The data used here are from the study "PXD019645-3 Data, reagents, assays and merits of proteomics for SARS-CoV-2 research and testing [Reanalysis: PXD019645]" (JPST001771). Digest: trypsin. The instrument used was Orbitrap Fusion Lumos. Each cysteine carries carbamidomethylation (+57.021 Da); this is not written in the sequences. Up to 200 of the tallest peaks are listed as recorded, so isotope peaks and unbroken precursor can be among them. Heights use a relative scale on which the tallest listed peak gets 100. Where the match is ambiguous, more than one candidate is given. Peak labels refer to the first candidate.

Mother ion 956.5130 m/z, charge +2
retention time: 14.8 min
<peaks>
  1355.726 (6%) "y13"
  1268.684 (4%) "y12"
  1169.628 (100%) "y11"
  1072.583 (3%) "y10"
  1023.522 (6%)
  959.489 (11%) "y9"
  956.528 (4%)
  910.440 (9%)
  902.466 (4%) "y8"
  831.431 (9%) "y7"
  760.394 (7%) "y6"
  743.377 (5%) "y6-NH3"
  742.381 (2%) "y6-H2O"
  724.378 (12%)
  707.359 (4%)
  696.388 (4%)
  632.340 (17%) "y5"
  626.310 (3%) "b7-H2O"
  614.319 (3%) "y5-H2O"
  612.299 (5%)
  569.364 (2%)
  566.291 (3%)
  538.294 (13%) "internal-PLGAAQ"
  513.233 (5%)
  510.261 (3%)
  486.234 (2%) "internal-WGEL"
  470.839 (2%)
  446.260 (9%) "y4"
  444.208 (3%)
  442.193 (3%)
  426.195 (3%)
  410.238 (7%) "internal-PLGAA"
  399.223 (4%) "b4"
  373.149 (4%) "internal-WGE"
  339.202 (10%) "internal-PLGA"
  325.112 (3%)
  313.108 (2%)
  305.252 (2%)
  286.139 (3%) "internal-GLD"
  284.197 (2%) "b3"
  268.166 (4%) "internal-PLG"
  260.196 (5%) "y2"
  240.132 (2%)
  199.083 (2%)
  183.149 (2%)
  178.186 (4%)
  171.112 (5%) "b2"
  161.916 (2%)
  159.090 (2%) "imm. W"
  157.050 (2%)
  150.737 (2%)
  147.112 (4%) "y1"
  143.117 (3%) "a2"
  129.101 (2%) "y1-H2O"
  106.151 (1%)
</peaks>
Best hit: LGLDGTSVPLGAAQWGELK - 99%
Modified residues: none
Monoisotopic mass: 1911.0102 Da
Matched intensity: 73%
Cleavages seen: 15 of 18
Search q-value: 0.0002
Observed mass: 1911.011 Da